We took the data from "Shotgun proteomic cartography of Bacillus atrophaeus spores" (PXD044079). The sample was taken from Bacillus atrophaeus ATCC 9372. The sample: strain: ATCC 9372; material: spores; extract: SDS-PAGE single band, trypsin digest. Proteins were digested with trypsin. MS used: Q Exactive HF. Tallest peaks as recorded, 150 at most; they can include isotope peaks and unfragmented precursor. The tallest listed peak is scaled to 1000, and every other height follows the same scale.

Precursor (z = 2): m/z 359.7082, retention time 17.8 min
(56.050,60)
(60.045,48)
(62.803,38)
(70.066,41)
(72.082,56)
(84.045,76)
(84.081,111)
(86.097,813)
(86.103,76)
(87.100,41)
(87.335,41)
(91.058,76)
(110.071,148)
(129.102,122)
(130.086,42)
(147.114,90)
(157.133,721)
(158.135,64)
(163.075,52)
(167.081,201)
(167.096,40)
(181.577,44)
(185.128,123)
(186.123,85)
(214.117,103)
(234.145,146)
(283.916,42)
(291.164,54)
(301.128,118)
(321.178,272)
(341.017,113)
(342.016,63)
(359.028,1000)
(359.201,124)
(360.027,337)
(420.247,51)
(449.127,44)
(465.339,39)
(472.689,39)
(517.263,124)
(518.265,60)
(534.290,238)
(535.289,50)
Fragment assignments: {"147.114": "y1", "234.145": "y2", "321.178": "y3", "420.247": "y4", "534.290": "y5", "185.128": "b2", "129.102": "y1-H2O", "130.086": "y1-NH3", "517.263": "y5-NH3", "157.133": "a2", "186.123": "int NV-CO", "214.117": "int NV", "60.045": "Imm-S", "72.082": "Imm-V", "84.081": "Imm-K-NH3", "86.097": "Imm-L/I", "87.100": "Imm-L/I isotope", "158.135": "a2 isotope", "518.265": "y5-NH3 isotope", "535.289": "y5 isotope"}
Assignment: AINVSSK
ID confidence: 99%
Modifications: none | Chemical formula: C30H55N9O11 | Error: -0.4 ppm | Matched intensity: 54% | Bond coverage: 5 of 6 | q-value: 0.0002 | From protein: Translation initiation factor IF-2 (infB, A0ABM5LWF1) | Protein positions: 12-18 | Neutral mass: 717.402 Da